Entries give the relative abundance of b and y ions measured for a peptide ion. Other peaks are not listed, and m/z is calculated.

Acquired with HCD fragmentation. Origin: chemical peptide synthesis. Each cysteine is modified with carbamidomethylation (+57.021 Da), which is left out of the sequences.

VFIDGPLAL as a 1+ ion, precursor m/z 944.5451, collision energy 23
247.144|30 <b2>,360.228|10 <b3>
413.276|332 <y4>,470.297|343 <y5>
475.255|38 <b4>,532.277|48 <b5>
585.324|286 <y6>,629.329|89 <b6>
698.408|238 <y7>,742.413|305 <b7>
813.451|999 <b8>,845.477|22 <y8>

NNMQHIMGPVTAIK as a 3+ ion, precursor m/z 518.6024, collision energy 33
147.113|645 <y1>,229.093|333 <b2>
260.197|250 <y2>,313.129|33 <b5^2+>
314.705|410 <y6^2+>,331.234|168 <y3>
343.216|82 <y7^2+>,360.134|67 <b3>
369.671|21 <b6^2+>,408.736|31 <y8^2+>
432.282|562 <y4>,531.350|259 <y5>
533.807|412 <y10^2+>,597.837|59 <y11^2+>
625.251|138 <b5>,628.403|340 <y6>
663.357|216 <y12^2+>,685.424|999 <y7>
720.379|155 <y13^2+>,738.335|68 <b6>
816.465|766 <y8>,926.397|23 <b8>
929.549|295 <y9>,1066.608|120 <y10>

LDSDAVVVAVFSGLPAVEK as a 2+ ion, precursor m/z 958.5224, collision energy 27
147.113|72 <y1>,276.155|123 <y2>
375.224|46 <y3>,446.261|82 <y4>
502.214|240 <b5>,543.314|999 <y5>
601.283|424 <b6>,656.398|92 <y6>
700.351|393 <b7>,713.419|349 <y7>
799.420|264 <b8>,800.451|437 <y8>
870.457|275 <b9>,947.520|866 <y9>
969.525|139 <b10>,1046.588|559 <y10>
1117.625|876 <y11>,1216.694|762 <y12>
1315.762|581 <y13>,1373.731|57 <b14>
1414.830|100 <y14>

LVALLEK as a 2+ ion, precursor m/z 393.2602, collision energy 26
147.113|64 <y1>,213.160|217 <b2>
276.155|70 <y2>,284.197|42 <b3>
336.718|7 <y6^2+>,389.239|103 <y3>
397.281|9 <b4>,502.324|67 <y4>
573.361|999 <y5>,672.429|221 <y6>

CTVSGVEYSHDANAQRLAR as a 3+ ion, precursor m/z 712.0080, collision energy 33
175.119|56 <y1>,246.156|3 <y2>
262.086|238 <b2>,359.240|16 <y3>
361.154|64 <b3>,414.744|3 <y7^2+>
448.186|20 <b4>,450.262|81 <y8^2+>
505.208|4 <b5>,507.776|18 <y9^2+>
576.305|52 <y10^2+>,619.821|80 <y11^2+>
701.353|203 <y12^2+>,765.874|283 <y13^2+>
815.408|101 <y14^2+>,843.919|446 <y15^2+>
887.435|999 <y16^2+>,899.517|118 <y8>
936.969|524 <y17^2+>,987.493|88 <y18^2+>
1014.544|12 <y9>

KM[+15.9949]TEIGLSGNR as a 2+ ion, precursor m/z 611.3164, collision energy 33
175.119|205 <y1>,276.138|149 <b2>
346.183|35 <y3>,433.215|223 <y4>
546.299|127 <y5>,547.269|54 <y10^2+>
603.321|975 <y6>,619.312|34 <b5>
716.405|524 <y7>,845.448|231 <y8>
946.495|999 <y9>,1047.514|49 <b10>
1093.531|280 <y10>

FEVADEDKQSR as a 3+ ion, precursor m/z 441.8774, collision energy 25
175.119|9 <y1>,259.656|11 <y4^2+>
262.151|17 <y2>,277.118|222 <b2>
317.169|35 <y5^2+>,376.187|15 <b3>
381.691|41 <y6^2+>,390.210|36 <y3>
439.204|119 <y7^2+>,447.224|2 <b4>
474.723|362 <y8^2+>,518.305|40 <y4>
524.257|999 <y9^2+>,562.251|5 <b5>
588.778|333 <y10^2+>,633.331|37 <y5>
762.374|27 <y6>,877.401|64 <y7>
948.438|38 <y8>